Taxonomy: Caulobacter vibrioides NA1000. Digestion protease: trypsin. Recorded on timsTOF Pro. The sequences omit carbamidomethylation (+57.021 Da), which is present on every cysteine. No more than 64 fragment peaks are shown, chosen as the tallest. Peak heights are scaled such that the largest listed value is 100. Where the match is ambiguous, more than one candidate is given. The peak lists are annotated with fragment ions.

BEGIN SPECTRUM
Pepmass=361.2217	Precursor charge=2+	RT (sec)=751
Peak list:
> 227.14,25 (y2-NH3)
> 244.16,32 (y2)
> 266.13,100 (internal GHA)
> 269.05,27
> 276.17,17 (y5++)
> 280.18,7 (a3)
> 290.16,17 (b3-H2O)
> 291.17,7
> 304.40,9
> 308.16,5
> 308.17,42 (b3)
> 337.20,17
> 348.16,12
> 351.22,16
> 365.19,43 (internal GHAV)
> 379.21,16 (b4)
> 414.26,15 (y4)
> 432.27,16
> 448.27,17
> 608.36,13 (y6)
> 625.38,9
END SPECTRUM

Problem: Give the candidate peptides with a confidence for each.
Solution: IGHAVPK, probability 99%

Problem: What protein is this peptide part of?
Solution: DNA ligase (ligA, B8H5Y7), residues 618 to 624.